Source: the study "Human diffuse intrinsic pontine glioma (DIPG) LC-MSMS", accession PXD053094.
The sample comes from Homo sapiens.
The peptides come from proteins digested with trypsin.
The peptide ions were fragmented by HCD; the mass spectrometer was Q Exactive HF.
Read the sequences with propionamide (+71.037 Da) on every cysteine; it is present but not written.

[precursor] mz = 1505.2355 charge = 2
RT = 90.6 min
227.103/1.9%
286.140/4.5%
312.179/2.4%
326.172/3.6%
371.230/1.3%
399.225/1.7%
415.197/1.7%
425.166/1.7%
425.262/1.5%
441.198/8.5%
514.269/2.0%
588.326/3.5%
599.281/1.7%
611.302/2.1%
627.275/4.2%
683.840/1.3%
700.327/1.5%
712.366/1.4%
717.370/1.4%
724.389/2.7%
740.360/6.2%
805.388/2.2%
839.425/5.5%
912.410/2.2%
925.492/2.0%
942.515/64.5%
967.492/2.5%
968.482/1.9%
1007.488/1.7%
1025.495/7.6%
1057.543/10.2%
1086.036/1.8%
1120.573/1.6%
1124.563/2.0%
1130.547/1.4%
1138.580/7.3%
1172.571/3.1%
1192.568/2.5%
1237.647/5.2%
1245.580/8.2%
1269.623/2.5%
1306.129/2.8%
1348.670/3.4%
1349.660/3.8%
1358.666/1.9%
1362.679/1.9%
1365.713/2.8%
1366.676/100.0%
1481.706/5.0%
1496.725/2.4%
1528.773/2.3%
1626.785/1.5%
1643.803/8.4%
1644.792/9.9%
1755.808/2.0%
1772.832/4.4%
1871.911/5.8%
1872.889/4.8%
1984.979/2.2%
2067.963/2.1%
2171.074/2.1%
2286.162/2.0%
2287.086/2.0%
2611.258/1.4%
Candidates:
* GLDIPEVDWIVQYDPPDDPKEYIHR (0.99)
Mass error: +0.3 ppm
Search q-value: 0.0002
Precursor neutral mass: 3008.456 Da
Fragment assignments: 227.103 [int PE], 286.140 [b3], 312.179 [y2], 326.172 [int DIP], 371.230 [a4], 399.225 [b4], 415.197 [int DWI], 425.166 [int DPPD], 425.262 [y3], 441.198 [int PEVD], 514.269 [int VDWI], 588.326 [y4], 627.275 [int PEVDW], 717.370 [y5], 724.389 [b7], 740.360 [int PEVDWI], 839.425 [b8], 925.492 [y7-NH3], 942.515 [y7], 1007.488 [b9-H2O], 1025.495 [b9], 1057.543 [y8], 1086.036 [y17++], 1120.573 [b10-H2O], 1138.580 [b10], 1172.571 [y9], 1237.647 [b11], 1269.623 [y10], 1306.129 [y21++], 1348.670 [b12-NH3], 1349.660 [b23++], 1362.679 [y22++], 1365.713 [b12], 1366.676 [y11], 1481.706 [y12], 1496.725 [precursor-NH3++], 1528.773 [b13], 1626.785 [b14-NH3], 1643.803 [b14], 1755.808 [y14-NH3], 1772.832 [y14], 1871.911 [y15], 1984.979 [y16], 2067.963 [b18], 2171.074 [y17], 2611.258 [y21]